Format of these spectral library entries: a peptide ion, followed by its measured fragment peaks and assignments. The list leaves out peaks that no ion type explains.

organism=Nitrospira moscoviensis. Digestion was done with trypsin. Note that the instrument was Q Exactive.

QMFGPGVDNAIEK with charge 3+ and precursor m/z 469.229
peak(101.071, 114) (a1)
peak(120.080, 599) (imm F)
peak(129.102, 999) (y1-18)
peak(130.086, 195) (y1-17)
peak(147.112, 338) (y1)
peak(258.144, 419) (y2-18)
peak(276.155, 338) (y2)
peak(301.114, 448) (internal DNA)
peak(369.177, 180) (internal PGVD)
peak(389.238, 196) (y3)
peak(390.146, 147) (b3-17)
peak(446.184, 238) (b4-18)
peak(447.169, 157) (b4-17)
peak(460.273, 124) (y4)
peak(464.193, 208) (b4)
peak(574.315, 135) (y5)
peak(600.253, 155) (b6-18)
peak(618.268, 139) (b6)
peak(689.340, 348) (y6)
Confidence: 99%

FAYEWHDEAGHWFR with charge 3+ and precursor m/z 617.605
peak(136.075, 999) (imm Y)
peak(159.091, 581) (imm W)
peak(175.118, 617) (y1)
peak(191.117, 815) (a2)
peak(219.111, 378) (b2)
peak(253.093, 250) (internal HD)
peak(322.186, 230) (y2)
peak(324.146, 226) (internal WH)
peak(508.264, 273) (y3)
peak(577.757, 454) (y9^2+)
peak(670.798, 241) (y10^2+)
peak(702.348, 259) (y5)
peak(773.384, 289) (y6)
peak(902.417, 306) (y7)
peak(1017.448, 648) (y8)
peak(1154.512, 249) (y9)
Confidence: 99%

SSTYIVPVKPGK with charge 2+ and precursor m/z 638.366
peak(129.102, 872) (y1-18)
peak(136.075, 389) (imm Y)
peak(147.076, 83) (a2)
peak(147.112, 85) (y1)
peak(169.133, 168) (internal VP-28)
peak(197.127, 384) (internal VP)
peak(204.133, 87) (y2)
peak(228.169, 66) (internal VK)
peak(237.122, 202) (internal TY-28)
peak(247.106, 103) (internal TY-18)
peak(249.159, 137) (internal YI-28)
peak(258.107, 660) (b3-18)
peak(265.117, 232) (internal TY)
peak(276.117, 155) (b3)
peak(277.153, 112) (internal YI)
peak(283.174, 104) (y3-18)
peak(296.195, 111) (internal VPV)
peak(301.185, 999) (y3)
peak(325.222, 575) (internal PVK)
peak(360.189, 79) (internal TYI-18)
peak(378.200, 118) (internal TYI)
peak(411.184, 131) (a4)
peak(421.170, 335) (b4-18)
peak(424.289, 208) (internal VPVK)
peak(429.279, 229) (y4)
peak(439.180, 162) (b4)
peak(524.267, 75) (a5)
peak(552.259, 77) (b5)
peak(625.401, 934) (y6)
peak(724.467, 410) (y7)
peak(837.551, 155) (y8)
Confidence: 99%

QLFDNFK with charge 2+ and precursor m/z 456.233
peak(84.044, 148) (imm Q-17)
peak(84.081, 327) (imm K-17)
peak(86.097, 556) (imm L/I)
peak(87.056, 67) (imm N)
peak(101.071, 121) (a1)
peak(120.080, 999) (imm F)
peak(129.102, 310) (y1-18)
peak(130.086, 161) (y1-17)
peak(147.112, 238) (y1)
peak(214.154, 114) (a2)
peak(224.138, 127) (b2-18)
peak(230.075, 115) (internal DN)
peak(242.149, 94) (b2)
peak(263.101, 62) (internal FD)
peak(294.180, 100) (y2)
peak(377.142, 81) (internal FDN)
peak(408.220, 119) (y3)
peak(486.229, 69) (b4-18)
peak(523.248, 182) (y4)
peak(600.269, 53) (b5-18)
peak(670.313, 156) (y5)
Confidence: 99%